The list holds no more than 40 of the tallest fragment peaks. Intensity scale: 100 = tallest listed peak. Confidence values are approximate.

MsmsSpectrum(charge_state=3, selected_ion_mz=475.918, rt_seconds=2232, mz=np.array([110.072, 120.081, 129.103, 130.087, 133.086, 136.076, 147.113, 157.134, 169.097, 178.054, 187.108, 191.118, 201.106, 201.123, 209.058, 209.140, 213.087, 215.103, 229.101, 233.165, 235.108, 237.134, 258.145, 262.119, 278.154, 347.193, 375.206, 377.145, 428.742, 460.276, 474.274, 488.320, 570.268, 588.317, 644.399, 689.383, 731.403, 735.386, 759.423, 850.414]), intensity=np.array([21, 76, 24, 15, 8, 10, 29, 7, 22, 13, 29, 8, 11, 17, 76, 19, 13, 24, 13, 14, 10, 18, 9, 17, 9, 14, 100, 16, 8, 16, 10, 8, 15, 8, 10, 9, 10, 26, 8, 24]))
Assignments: 110.072 immonium H, 120.081 immonium F, 129.103 y1-H2O, 130.087 y1-NH3, 147.113 y1, 209.140 a2, 237.134 b2, 258.145 y2-H2O, 347.193 y3, 428.742 y8^2, 460.276 y4, 570.268 b5, 644.399 y6, 759.423 y7
What it could be:
#1 HVFGEPDALIAEK (prob. 99%)
Mods: none
Chemical formula: C65H100N16O20
Calculated mass: 1424.7300 Da
Intensity explained: 35%
Cleavages seen: 7 of 12
Order not fixed by the main ion series: H1-V2, F3-E5, A8-L9, A11-E12

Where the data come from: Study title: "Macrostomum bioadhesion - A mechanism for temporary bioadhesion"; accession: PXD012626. Sample source (organism): Macrostomum lignano. The sample: strain: DV1; material: tail tissue; extract: deglycosylated. The proteins underwent trypsin digestion. Fragmentation by HCD; spectra measured on Q Exactive.